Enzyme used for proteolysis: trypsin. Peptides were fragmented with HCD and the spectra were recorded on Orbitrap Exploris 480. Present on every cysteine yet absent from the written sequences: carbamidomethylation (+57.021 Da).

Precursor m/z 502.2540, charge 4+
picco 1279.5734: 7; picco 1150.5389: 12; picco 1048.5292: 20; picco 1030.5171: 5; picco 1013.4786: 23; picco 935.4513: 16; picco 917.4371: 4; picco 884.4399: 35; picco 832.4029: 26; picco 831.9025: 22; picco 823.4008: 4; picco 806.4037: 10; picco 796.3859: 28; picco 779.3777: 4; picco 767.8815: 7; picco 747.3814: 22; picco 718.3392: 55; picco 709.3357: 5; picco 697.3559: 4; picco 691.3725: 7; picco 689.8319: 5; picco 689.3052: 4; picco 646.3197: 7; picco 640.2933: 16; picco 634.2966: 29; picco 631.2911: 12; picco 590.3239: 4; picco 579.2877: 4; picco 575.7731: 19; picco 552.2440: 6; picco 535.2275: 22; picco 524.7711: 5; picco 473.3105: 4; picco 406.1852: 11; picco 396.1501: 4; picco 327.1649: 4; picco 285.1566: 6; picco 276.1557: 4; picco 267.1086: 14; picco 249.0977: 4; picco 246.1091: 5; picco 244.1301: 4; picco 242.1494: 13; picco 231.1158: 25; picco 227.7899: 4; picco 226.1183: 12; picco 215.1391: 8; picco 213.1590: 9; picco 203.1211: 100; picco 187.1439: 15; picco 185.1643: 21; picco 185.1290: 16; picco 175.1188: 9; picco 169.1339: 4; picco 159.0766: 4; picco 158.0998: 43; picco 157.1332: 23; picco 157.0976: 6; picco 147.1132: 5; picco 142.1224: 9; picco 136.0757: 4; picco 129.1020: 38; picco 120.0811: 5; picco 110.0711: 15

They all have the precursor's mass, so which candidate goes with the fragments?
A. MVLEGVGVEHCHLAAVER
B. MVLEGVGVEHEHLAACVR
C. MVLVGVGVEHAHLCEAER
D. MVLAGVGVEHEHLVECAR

Answer: D

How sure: 99%
Peaks accounted for: 110.0711 immonium H | 129.1020 int. GV-28 | 157.0976 int. GV | 157.1332 int. LA-28 | 175.1188 y1 | 185.1290 int. LA | 185.1643 int. VL-28 | 203.1211 a2 | 213.1590 int. VL | 231.1158 b2 | 242.1494 int. LAG | 249.0977 int. EH-18 | 267.1086 int. EH | 285.1566 int. AGVG | 396.1501 int. EHE | 406.1852 y3 | 535.2275 y4 | 575.7731 y9^2+ | 631.2911 y10-18^2+ | 634.2966 y5 | 640.2933 y10^2+ | 689.8319 y11^2+ | 709.3357 y12-18^2+ | 718.3392 y12^2+ | 747.3814 y6 | 767.8815 y13^2+ | 796.3859 y14^2+ | 831.9025 y15^2+ | 832.4029 y15^2+ isotope | 884.4399 y7 | 1013.4786 y8 | 1150.5389 y9 | 1279.5734 y10